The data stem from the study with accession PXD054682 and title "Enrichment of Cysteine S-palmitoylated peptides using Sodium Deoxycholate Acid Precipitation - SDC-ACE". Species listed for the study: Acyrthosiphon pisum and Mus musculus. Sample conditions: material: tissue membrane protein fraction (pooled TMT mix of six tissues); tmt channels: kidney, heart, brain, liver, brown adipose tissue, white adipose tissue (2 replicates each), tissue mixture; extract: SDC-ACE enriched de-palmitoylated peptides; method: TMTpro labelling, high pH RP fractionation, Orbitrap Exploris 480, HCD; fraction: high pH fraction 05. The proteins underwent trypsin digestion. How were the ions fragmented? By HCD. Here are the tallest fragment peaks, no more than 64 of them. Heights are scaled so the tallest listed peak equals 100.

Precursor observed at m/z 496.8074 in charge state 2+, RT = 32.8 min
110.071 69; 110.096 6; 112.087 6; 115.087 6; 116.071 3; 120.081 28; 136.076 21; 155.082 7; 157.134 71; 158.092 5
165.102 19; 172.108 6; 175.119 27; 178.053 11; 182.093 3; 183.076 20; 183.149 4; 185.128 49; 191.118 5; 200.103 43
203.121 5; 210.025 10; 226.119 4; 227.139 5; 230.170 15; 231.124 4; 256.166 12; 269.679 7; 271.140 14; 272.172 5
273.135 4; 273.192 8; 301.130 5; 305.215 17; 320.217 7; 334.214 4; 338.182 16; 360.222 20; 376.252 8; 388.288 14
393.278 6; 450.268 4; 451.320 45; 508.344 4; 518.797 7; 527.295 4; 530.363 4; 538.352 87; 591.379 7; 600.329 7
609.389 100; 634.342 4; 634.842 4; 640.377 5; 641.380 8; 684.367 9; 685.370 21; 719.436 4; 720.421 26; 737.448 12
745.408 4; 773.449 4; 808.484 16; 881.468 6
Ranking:
1. AIAQASK[TMTpro] - 0.98
PTMs: a TMTpro tag on K7
Mass error: +1.6 ppm
Intensity explained: 53%
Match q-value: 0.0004
Taxon: Mus musculus
Precursor neutral mass: 991.600 Da
Residues the ladder does not order: A1-I2
Ions assigned: 451.32 [y1]; 538.35 [y2]; 609.39 [y3]; 737.45 [y4]; 808.48 [y5]; 185.13 [b2]; 256.17 [b3]; 591.38 [y3-H2O]; 719.44 [y4-H2O]; 720.42 [y4-NH3]; 360.22 [y4-H2O++]; 157.13 [a2]; 172.11 [AQ-CO internal]; 200.10 [AQ internal]; 271.14 [AQA internal]; 305.22 [whole tag]